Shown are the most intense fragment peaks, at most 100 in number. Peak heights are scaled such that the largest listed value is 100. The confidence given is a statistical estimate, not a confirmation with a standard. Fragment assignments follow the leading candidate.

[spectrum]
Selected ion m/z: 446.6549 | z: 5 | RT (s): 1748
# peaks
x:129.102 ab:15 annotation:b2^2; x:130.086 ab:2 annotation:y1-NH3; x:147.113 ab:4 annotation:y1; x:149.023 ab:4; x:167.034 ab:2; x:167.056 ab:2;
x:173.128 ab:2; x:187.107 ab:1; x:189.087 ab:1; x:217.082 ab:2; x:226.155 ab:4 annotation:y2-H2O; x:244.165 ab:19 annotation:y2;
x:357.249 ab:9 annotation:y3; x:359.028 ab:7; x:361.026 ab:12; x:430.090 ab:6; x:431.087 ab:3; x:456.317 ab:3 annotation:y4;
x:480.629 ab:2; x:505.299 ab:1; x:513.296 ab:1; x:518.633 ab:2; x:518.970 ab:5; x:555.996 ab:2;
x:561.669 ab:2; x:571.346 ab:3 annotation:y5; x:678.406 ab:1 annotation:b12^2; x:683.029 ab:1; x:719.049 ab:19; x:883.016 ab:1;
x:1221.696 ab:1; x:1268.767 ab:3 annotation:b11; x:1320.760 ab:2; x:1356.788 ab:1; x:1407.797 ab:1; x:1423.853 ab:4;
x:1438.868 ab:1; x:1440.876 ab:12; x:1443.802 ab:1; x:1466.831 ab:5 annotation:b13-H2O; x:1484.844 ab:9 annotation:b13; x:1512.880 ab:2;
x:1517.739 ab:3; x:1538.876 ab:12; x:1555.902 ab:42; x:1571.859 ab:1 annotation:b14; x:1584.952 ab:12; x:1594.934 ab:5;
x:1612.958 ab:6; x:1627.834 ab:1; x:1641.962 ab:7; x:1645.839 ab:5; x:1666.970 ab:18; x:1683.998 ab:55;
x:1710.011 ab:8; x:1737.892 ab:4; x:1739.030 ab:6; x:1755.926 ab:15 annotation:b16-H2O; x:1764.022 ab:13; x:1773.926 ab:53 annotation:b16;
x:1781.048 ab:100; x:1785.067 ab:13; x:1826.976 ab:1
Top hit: KKIETRDGKLVSESSDVLPK
Estimated confidence: very high
Lower-ranked matches: none
Chemical formula: C96H169N27O33 | Theoretical neutral mass: 2228.2376 Da | Precursor mass error: +0.2 ppm | Explained intensity: 26% | Bonds covered: 10 of 19 | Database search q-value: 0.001 | Source protein: Keratin, type II cytoskeletal 8 (KRT8, P05787) | Order taken from the database: I3-V11

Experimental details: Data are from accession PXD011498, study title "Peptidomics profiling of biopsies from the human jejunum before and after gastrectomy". Sample origin: Homo sapiens. No enzymatic digestion preceded the measurement of these peptides. Measurements were performed with Q Exactive as the instrument.